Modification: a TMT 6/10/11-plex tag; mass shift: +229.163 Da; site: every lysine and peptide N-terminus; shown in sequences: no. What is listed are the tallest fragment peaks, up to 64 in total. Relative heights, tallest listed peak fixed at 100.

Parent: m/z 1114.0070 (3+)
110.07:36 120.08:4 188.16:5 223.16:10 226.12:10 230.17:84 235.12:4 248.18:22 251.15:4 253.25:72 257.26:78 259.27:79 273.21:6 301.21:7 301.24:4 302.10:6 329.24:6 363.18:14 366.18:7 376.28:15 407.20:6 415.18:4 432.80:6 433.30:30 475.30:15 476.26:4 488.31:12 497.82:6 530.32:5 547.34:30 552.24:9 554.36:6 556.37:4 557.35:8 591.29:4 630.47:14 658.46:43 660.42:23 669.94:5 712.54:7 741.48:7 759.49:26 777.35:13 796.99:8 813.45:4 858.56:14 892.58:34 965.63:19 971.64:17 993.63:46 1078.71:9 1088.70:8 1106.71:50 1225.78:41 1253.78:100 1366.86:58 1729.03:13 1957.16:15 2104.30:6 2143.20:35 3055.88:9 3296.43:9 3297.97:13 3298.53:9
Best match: AKPHTIFLPQHIDADLILVVLNGK (99%)
PTMs: only the fixed ones | Formula: C148[13C]12H262N35[15N]3O38 | Error: -1.8 ppm | Explained intensity: 68% | Bonds covered: 17 of 23 | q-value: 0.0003 | Precursor neutral mass: 3338.999 Da
What each peak is: 110.07 imm. H, 120.08 imm. F, 223.16 int. HI-28, 226.12 int. PQ, 230.17 tag ion, 235.12 int. PH, 251.15 int. HI, 273.21 a1, 301.21 b1, 302.10 int. DAD, 363.18 int. PQH, 366.18 int. HID, 376.28 y1, 415.18 int. IDAD, 433.30 y2, 476.26 int. LPQH, 488.31 b5-18(2+), 530.32 y3-17, 547.34 y3, 591.29 int. PQHID, 630.47 a2, 658.46 b2, 660.42 y4, 759.49 y5, 858.56 y6, 892.58 b4, 965.63 a5, 971.64 y7, 993.63 b5, 1078.71 a6, 1088.70 b6-18, 1106.71 b6, 1225.78 a7, 1253.78 b7, 1366.86 b8, 1729.03 b11, 1957.16 b13, 2143.20 b15

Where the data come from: The sample material stems from Lathyrus oleraceus subsp. oleraceus. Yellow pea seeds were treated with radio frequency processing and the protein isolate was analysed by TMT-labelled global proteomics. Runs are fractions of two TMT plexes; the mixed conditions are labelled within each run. Recorded for this sample: material: seed protein isolate. The digest was prepared with trypsin. For these measurements the instrument was Q Exactive.